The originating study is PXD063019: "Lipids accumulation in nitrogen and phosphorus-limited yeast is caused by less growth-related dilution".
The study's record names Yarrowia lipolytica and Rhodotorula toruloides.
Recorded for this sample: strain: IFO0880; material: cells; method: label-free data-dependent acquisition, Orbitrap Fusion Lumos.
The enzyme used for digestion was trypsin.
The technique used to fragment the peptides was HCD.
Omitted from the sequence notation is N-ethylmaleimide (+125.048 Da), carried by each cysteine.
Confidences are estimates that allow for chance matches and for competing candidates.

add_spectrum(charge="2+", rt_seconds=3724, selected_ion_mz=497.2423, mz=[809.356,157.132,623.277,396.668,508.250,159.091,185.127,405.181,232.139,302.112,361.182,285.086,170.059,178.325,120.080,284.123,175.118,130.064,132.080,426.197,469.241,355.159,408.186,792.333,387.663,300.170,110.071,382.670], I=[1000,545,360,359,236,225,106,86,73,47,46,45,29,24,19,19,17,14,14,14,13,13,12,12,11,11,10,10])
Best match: AIWDFEGR
Chance of being right: 0.99
PTMs: none
Monoisotopic mass: 992.4716 Da
Precursor mass error: -1.5 ppm
Explained intensity: 93%
Precursor neutral mass: 992.470 Da
Marked peaks:
y1 +R: 175.118
y2 +G: 232.139
y3 +E: 361.182
y4 +F: 508.250
y5 +D: 623.277
y6 +W: 809.356
y6(2+): 405.181
b2 +AI: 185.127
y6-NH3: 792.333
y6-NH3(2+): 396.668
a2: 157.132
int IW: 300.170
int WD: 302.112
imm. F: 120.080
imm. W: 159.091